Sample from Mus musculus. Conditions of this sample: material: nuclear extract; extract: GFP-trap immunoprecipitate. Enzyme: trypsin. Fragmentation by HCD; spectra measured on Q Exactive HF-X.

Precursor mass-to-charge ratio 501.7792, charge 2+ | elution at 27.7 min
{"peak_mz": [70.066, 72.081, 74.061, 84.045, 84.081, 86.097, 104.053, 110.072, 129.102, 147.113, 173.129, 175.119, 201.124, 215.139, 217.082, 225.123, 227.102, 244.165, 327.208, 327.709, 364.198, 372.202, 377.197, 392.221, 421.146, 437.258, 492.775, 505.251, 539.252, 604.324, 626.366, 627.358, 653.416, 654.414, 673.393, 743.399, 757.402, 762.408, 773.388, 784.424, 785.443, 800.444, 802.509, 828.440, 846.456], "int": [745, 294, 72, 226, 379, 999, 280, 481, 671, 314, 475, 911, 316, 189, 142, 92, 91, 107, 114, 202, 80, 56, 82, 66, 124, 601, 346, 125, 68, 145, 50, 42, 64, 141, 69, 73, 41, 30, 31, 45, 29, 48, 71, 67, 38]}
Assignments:
immonium L/I: 86.10
y1: 175.12
y7^2: 437.26
precursor-H2O^2: 492.78
immonium V: 72.08
immonium M: 104.05
immonium E-H2O: 84.05
a2: 215.14
y5: 604.32
y4: 505.25
b2-H2O: 225.12
y3: 377.20
y6-NH3: 743.40
b7: 828.44
y6-NH3^2: 372.20
b5: 626.37
a7: 800.44
b6: 757.40
Candidate: ELRVQMAR (near certain, 99%)
Molecular formula: C41H75N15O12S | Mass error: -0.2 ppm | Explained intensity: 48% | Backbone bonds with an ion: 6 of 7 | Organism: Mus musculus